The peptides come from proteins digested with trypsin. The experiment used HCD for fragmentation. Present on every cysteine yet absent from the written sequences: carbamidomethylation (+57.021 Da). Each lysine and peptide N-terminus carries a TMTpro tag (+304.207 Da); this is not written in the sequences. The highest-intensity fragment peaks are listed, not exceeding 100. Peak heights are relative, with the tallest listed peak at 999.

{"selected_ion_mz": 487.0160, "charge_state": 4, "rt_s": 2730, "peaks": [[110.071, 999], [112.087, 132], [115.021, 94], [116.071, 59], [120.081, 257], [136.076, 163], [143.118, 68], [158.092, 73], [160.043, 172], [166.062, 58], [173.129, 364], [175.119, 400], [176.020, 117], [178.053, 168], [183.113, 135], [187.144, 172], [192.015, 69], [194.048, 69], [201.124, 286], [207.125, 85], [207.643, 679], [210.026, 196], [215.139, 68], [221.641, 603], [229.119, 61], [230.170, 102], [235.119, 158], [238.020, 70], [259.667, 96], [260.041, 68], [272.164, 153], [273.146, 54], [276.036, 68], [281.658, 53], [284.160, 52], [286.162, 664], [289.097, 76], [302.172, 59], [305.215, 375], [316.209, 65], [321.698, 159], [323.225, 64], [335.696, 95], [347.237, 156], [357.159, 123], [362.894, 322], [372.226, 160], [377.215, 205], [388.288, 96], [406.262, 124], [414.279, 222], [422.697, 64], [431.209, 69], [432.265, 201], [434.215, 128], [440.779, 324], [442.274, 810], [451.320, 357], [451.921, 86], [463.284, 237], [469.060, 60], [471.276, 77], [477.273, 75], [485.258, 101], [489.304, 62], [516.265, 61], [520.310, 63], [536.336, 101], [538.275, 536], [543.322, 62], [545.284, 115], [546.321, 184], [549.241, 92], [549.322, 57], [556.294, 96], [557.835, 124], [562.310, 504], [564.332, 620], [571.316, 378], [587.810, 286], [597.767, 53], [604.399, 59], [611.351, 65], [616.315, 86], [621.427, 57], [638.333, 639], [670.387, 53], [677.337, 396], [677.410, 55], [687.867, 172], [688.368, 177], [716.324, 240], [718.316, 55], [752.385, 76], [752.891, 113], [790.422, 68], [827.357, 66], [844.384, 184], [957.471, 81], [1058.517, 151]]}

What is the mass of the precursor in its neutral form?
With 1.00728 as the proton mass, (m/z − 1.00728) × 4 = 1944.035 Da.

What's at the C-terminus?
That is arginine (R).

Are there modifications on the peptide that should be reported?
No, nothing to report.

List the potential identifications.
HEVTVTLQCAGNRR
Confidence: high

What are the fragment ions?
{"175.119": "y1", "431.209": "y7^2", "538.275": "y9^2", "587.810": "y10^2", "638.333": "y11^2", "687.867": "y12^2", "752.385": "y13^2", "442.274": "b1", "221.641": "b1^2", "571.316": "b2", "286.162": "b2^2", "670.387": "b3", "335.696": "b3^2", "158.092": "y1-NH3", "485.258": "y4-NH3", "556.294": "y5-NH3", "716.324": "y6-NH3", "844.384": "y7-NH3", "422.697": "y7-NH3^2", "957.471": "y8-NH3", "1058.517": "y9-NH3", "377.215": "b4-H2O^2", "477.273": "b6-H2O^2", "414.279": "a1", "543.322": "a2", "173.129": "internal VT-CO", "183.113": "internal VT-H2O", "187.144": "internal TL-CO", "201.124": "internal VT", "215.139": "internal TL", "229.119": "internal EV", "284.160": "internal TVT-H2O", "289.097": "internal QC", "302.172": "internal TVT", "110.071": "immonium H", "112.087": "immonium R-NH3", "305.215": "tag ion", "688.368": "y12^2 M+1", "752.891": "y13^2 M+1"}

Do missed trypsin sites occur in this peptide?
Cleavage did not occur after R13; the total is 1.

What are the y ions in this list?
y1, y7, y9, y10, y11, y12 and y13.

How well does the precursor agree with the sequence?
Calculation gives m/z 487.0144, hence an error of +3.3 ppm.